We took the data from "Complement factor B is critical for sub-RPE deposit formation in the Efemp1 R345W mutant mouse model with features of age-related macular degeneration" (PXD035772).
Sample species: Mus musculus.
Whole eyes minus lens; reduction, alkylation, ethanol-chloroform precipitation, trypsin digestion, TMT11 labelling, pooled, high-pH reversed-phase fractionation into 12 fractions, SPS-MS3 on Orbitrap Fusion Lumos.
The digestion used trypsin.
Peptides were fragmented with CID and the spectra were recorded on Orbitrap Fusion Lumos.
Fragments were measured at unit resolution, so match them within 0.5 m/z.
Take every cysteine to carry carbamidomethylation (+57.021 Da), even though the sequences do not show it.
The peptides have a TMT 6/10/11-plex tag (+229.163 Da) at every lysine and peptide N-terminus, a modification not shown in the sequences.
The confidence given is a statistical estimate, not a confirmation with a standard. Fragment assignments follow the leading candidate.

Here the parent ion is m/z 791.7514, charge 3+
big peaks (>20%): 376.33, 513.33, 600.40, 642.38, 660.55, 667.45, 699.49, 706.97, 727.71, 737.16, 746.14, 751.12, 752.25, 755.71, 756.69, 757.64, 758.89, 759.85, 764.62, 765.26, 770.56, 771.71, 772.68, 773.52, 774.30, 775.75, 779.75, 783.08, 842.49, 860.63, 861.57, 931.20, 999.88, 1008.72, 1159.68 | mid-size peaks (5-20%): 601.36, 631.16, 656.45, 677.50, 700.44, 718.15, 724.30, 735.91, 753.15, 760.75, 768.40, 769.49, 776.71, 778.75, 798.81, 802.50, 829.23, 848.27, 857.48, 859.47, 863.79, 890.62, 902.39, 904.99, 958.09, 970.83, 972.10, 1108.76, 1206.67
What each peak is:
y1	376.33
y2	513.33
y3	600.40
y4	699.49
y5	770.56
y12^2+	757.64
y14^2+	857.48
b4	660.55
b5	773.52
b6	860.63
b9	1159.68
b12^2+	746.14
b13^2+	802.50
b16^2+	931.20
b17^2+	999.88
b4-H2O	642.38
b6-H2O	842.49
b12-H2O^2+	737.16
b14-H2O^2+	829.23
y3 13C	601.36
y4 13C	700.44
y5 13C	771.71
b6 13C	861.57
Top hit: DSEVLSPMADESLAVSHK
Probability: 0.99
Modifications: only the fixed ones | Molecular formula: C96[13C]8H171N23[15N]2O35S | Backbone bonds with an ion: 10 of 17 | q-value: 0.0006 | From protein: Ankyrin-2 (Ank2, Q8C8R3) | Species: Mus musculus | Precursor neutral mass: 2372.232 Da | Order taken from the database: D1-V4, P7-A9, D10-S12